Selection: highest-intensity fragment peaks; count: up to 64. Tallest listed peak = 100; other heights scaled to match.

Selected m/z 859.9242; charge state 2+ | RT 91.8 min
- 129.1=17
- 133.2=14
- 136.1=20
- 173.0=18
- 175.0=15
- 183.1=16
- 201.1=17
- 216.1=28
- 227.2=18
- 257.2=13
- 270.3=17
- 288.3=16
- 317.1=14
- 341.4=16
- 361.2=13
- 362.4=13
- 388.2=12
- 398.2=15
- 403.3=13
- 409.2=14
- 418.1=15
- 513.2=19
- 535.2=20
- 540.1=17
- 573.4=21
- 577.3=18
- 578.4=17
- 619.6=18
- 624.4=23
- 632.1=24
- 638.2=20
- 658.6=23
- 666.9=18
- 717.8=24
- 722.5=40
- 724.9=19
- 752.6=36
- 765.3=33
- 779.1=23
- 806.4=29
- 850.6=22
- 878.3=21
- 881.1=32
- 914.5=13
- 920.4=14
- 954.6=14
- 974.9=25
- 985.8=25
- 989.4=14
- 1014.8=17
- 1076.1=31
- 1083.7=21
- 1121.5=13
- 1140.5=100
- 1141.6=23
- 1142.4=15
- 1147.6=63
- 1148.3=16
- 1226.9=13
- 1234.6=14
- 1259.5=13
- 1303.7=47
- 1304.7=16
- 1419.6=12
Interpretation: SLSQYGEMTTIYLGR
Estimated probability: 0.99
Close rivals: none
Molecular formula: C75H119N19O25S | Matched intensity: 29% | Bonds covered: 7 of 14 | Taxon: Danio rerio | Neutral mass: 1717.834 Da | Order not shown by the fragments: S1-L2, M8-T9, T10-R15
Assignments: y6 at 722.5, y8 at 954.6, y9 at 1083.7, y10 at 1140.5, y11 at 1303.7, b2 at 201.1, b3 at 288.3, b7 at 765.3, b3-18 at 270.3, b4-18 at 398.2, a4 at 388.2, immonium Y at 136.1, y10 13C at 1141.6, y11 13C at 1304.7

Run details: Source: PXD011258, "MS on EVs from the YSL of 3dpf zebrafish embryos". The sample originates from Danio rerio. The study characterises extracellular vesicles (exosomes) in zebrafish using CD63-pHluorin as a marker. EVs from cultured zebrafish fibroblasts were profiled first. Then EVs from dissociated 3 dpf embryos expressing CD63-pHluorin in the yolk syncytial layer were enriched by GFP-trap and compared with a background pull-down from non-expressing control embryos. Embryos dissociated with collagenase I; exosomes isolated from supernatant by ultracentrifugation; GFP-trap enrichment; nanoLC C18 100 min gradient on Orbitrap Fusion, HCD with ion trap MS2. Experimental condition: material: extracellular vesicles. The proteins were cleaved with trypsin. Instrument: LTQ Orbitrap; fragmentation: HCD. Low-resolution MS/MS; allow 0.5 m/z on fragment masses.